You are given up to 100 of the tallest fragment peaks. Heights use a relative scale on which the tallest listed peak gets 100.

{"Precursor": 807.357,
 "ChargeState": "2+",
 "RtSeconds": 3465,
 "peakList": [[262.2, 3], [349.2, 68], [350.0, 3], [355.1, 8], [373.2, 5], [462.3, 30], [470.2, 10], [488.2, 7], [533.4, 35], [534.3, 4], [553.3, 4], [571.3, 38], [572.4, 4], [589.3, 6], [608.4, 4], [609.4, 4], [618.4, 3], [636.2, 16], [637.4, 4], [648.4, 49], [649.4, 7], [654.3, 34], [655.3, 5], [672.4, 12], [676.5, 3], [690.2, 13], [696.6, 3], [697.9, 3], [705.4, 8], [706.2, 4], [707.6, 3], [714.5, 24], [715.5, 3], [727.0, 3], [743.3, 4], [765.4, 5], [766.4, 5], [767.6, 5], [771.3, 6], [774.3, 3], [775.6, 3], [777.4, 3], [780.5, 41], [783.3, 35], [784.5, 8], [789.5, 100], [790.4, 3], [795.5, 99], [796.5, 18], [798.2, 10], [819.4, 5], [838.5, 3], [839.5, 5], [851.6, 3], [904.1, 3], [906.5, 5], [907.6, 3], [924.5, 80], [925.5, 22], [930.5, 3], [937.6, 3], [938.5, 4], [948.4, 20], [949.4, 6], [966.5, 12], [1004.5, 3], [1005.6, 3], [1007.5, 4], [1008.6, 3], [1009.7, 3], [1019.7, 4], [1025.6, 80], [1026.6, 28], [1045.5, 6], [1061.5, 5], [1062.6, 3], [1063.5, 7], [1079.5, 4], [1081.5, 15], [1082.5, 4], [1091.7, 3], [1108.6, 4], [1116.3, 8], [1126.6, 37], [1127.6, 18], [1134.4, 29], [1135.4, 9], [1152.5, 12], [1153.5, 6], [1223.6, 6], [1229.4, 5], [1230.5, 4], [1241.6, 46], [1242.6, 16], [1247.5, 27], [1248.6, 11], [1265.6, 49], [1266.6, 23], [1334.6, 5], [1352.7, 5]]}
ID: EGWDTTEFDAISSR
P(correct): 99%
Competing matches: -
Mods: none; Formula: C69H100N18O27; Calculated monoisotopic mass: 1612.7005 Da; Bond coverage: 11 of 13; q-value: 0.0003
Peak identities: 262.2: y2; 349.2: y3; 462.3: y4; 533.4: y5; 648.4: y6; 795.5: y7; 924.5: y8; 1025.6: y9; 1126.6: y10; 1241.6: y11; 714.5: y12^2; 373.2: b3; 488.2: b4; 589.3: b5; 690.2: b6; 819.4: b7; 966.5: b8; 1081.5: b9; 1152.5: b10; 1265.6: b11; 1352.7: b12; 777.4: y7-18; 906.5: y8-18; 1007.5: y9-18; 1108.6: y10-18; 1223.6: y11-18; 705.4: y12-18^2; 355.1: b3-18; 470.2: b4-18; 571.3: b5-18; 672.4: b6-18; 948.4: b8-18; 1063.5: b9-18; 1134.4: b10-18; 1247.5: b11-18; 1334.6: b12-18; 938.5: a8; 798.2: p-18^2; 350.0: y3 13C; 534.3: y5 13C; 572.4: b5-18 13C; 649.4: y6 13C; 796.5: y7 13C; 907.6: y8-18 13C; 925.5: y8 13C; 949.4: b8-18 13C; 1026.6: y9 13C; 1082.5: b9 13C; 1127.6: y10 13C; 1135.4: b10-18 13C; 1153.5: b10 13C; 1242.6: y11 13C; 1248.6: b11-18 13C; 1266.6: b11 13C

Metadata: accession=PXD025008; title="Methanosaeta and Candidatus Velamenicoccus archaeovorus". Experimental condition: run type: fraction series; organism: Methanosaeta and Candidatus Velamenicoccus archaeovorus (enrichment culture); material: cells; medium: methanogenic medium with limonene as carbon source; fraction: gel slice 10. enzyme=trypsin. Instrument = LTQ Orbitrap Velos; fragmentation = CID. Fragment tolerance: 0.5 m/z.